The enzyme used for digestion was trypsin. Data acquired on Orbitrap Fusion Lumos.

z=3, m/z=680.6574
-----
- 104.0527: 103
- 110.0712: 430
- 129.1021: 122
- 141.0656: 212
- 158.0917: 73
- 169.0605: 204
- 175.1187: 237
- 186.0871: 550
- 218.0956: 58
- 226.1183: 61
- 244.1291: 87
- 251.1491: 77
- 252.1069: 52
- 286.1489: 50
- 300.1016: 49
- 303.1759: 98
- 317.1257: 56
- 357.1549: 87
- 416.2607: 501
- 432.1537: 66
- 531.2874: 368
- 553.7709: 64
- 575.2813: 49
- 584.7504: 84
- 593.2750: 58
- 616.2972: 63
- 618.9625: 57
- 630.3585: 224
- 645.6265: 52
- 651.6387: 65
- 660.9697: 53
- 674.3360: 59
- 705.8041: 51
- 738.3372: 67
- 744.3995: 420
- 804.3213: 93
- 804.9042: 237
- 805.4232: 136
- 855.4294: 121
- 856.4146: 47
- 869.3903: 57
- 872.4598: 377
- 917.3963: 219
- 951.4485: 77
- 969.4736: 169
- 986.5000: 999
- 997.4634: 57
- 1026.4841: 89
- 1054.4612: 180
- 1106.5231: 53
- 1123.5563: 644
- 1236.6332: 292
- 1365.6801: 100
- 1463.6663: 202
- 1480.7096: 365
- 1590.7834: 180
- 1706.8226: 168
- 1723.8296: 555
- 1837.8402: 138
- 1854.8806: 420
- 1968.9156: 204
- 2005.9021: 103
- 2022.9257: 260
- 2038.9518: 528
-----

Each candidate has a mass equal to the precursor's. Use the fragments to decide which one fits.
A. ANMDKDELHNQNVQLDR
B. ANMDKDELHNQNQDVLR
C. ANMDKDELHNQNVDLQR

C, which is ANMDKDELHNQNVDLQR. Matched b and y ions stand at 22 for A, 21 for B and 25 for C.

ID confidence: 99%
Interpreted peaks:
175.1187  y1
303.1759  y2
416.2607  y3
531.2874  y4
630.3585  y5
744.3995  y6
872.4598  y7
986.5000  y8
1123.5563  y9
1236.6332  y10
1365.6801  y11
1480.7096  y12
804.9042  y13^2
1723.8296  y14
575.2813  y14^3
1854.8806  y15
618.9625  y15^3
1968.9156  y16
186.0871  b2
317.1257  b3
432.1537  b4
804.3213  b7
917.3963  b8
1054.4612  b9
584.7504  b10^2
705.8041  b12^2
869.3903  b15^2
286.1489  y2-17
855.4294  y7-17
969.4736  y8-17
1106.5231  y9-17
553.7709  y9-17^2
674.3360  y11-18^2
1463.6663  y12-17
1590.7834  y13-18
1706.8226  y14-17
1837.8402  y15-17
169.0605  b2-17
300.1016  b3-17
158.0917  a2
244.1291  int DK
251.1491  int LH
252.1069  int HN
104.0527  M immonium
110.0712  H immonium